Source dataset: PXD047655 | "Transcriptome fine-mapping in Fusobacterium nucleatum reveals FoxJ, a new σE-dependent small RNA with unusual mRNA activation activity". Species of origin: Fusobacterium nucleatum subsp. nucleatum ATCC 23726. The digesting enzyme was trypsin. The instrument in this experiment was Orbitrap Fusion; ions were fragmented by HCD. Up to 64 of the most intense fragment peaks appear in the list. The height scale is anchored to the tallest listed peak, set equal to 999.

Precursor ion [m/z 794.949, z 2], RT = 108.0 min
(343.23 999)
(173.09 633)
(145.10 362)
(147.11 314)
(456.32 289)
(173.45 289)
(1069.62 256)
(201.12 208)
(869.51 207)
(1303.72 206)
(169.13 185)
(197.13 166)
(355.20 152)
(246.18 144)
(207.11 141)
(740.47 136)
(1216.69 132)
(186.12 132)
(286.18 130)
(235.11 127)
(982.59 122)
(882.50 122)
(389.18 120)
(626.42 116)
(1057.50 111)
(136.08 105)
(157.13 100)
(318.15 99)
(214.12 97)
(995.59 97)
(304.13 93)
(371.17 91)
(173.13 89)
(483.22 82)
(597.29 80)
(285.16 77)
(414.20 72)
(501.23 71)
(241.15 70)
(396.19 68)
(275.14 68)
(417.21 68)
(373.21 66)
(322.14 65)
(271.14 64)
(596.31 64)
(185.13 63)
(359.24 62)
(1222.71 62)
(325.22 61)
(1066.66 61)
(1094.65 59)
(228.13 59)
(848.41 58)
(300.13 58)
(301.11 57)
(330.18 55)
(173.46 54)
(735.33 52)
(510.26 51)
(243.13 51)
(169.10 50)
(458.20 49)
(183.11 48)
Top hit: TAISFSIENGLLPVK
Confidence in the match: almost certain, 99%
Other contenders: none
Mods: none | Molecular formula: C73H121N17O22 | Bonds covered: 12 of 14 | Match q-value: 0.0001 | Neutral mass: 1587.883 Da | Stretches of unproven order: T1-A2, G10-L11
Annotated peaks: 145.10 is a_2, 147.11 is y_1, 169.13 is internal PV-CO, 173.09 is b_2, 173.13 is internal IS-CO, 183.11 is internal IS-H2O, 197.13 is internal PV, 201.12 is internal IS, 207.11 is internal SF-CO, 235.11 is internal SF, 243.13 is internal IE, 246.18 is y_2, 285.16 is internal NGL, 286.18 is b_3, 301.11 is internal ENG, 304.13 is internal SFS-H2O, 322.14 is internal SFS, 325.22 is y_3-H2O, 343.23 is y_3, 355.20 is b_4-H2O, 373.21 is b_4, 414.20 is internal IENG, 456.32 is y_4, 626.42 is y_6, 740.47 is y_7, 869.51 is y_8, 982.59 is y_9, 1069.62 is y_10, 1216.69 is y_11, 1303.72 is y_12
Looks chimeric with: ALEGLRLELVQLM[+15.9949]EQGNQVVK (3+), giving 185.13 is b_2, 882.50 is b_8, 995.59 is b_9, 1094.65 is b_10, 1222.71 is b_11